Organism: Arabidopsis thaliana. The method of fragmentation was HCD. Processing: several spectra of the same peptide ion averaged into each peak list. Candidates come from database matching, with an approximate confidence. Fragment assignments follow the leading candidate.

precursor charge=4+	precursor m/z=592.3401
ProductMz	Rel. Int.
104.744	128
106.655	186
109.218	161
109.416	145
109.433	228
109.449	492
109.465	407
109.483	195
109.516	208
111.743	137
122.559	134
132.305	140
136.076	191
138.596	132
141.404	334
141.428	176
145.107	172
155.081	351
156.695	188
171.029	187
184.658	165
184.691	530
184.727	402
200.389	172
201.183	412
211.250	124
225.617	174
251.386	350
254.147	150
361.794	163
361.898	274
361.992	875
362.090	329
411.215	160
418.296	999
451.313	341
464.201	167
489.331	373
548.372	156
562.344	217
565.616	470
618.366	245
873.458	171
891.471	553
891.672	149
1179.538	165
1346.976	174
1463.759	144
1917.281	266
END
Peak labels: 451.313 [y1 +K(itraq8)], 418.296 [b1 +(itraq8)-L], 489.331 [b2 +A], 618.366 [b3 +E], 891.471 [b6 +GTD], 562.344 [y2-NH3], 873.458 [b6-H2O], 254.147 [PGV internal]
Sequence: (itraq8)-LAEGTDITSAAPGVSLQK(itraq8) (0.90)
Elemental formula: C89[13C]14H176N26[15N]2O34; Calculated mass: 2365.3314 Da; Share of listed intensity explained: 23%; Taxon: Arabidopsis thaliana; Residues whose order the peaks leave open: G4-D6, I7-Q17